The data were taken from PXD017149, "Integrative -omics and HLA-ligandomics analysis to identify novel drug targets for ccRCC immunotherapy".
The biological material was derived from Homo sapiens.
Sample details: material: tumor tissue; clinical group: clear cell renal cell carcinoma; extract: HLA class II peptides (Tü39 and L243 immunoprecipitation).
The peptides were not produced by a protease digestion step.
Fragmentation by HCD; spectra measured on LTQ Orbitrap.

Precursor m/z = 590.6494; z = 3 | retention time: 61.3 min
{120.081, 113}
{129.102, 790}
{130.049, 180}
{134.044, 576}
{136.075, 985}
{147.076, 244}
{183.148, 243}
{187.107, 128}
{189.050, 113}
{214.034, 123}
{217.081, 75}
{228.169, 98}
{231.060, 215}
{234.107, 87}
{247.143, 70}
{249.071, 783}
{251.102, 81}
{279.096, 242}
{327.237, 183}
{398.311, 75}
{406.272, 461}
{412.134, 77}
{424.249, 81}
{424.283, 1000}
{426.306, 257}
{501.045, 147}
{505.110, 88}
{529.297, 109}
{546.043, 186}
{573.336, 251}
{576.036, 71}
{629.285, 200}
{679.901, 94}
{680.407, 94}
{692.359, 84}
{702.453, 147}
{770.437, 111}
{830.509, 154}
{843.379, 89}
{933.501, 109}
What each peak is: 136.075 imm. Y, 249.071 y2+, 134.044 y1+, 426.306 b4+, 231.060 y2-H2O+, 327.237 b3+, 830.509 b7+, 702.453 b6+, 228.169 b2+, 680.407 b12++ iso1, 679.901 b12++, 412.134 y3+, 398.311 a4+
Proposed sequence: KVVVYLQKLDTAYDD
Match probability: 99%
Molecular formula: C81H128N18O26
Monoisotopic mass: 1768.9247 Da
Explained intensity: 41%
Cleavages seen: 8 of 14
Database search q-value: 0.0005
Protein: Dipeptidyl peptidase 1 (CTSC, P53634)
Precursor neutral mass: 1768.926 Da
Order taken from the database: K1-V2, Y5-L6, K8-A12